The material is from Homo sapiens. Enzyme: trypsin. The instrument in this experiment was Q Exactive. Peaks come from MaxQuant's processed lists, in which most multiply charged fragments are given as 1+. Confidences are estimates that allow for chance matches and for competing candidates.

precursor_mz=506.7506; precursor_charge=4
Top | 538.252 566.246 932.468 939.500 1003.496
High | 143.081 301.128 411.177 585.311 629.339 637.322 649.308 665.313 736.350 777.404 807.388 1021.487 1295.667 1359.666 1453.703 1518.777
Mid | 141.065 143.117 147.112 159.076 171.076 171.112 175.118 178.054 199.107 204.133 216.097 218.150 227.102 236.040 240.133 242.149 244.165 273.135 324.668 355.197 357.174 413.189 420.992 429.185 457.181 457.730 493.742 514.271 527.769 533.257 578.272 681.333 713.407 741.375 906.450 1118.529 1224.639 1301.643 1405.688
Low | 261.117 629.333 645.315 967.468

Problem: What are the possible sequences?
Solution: HYQHVAAVDPEKAQQM[+15.9949]R
How sure: firm

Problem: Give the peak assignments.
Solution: 566.25 is b4, 939.50 is y8-CH4SO, 1003.50 is y8, 538.25 is a4, 736.35 is b6, 665.31 is b5, 807.39 is b7, 1021.49 is b9, 585.31 is y5-CH4SO, 1295.67 is y12-CH4SO, 1359.67 is y12, 143.08 is int AA, 301.13 is b2, 777.40 is y6, 649.31 is y5, 637.32 is a5, 411.18 is b3-H2O, 227.10 is int PE, 429.19 is b3, 713.41 is y6-CH4SO, 514.27 is y4-CH4SO, 199.11 is int PE-CO, 171.11 is int VA, 143.12 is int VA-CO, 1118.53 is b10, 578.27 is y4, 357.17 is int AAVD, 175.12 is y1, 906.45 is b8, 355.20 is int PEK, 242.15 is int VAA, 273.14 is a2, 493.74 is y8-NH3++

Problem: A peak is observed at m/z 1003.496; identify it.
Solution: m/z 1003.496 is labelled y8, which refers to the last 8 residues (PEKAQQMR), charge 1+.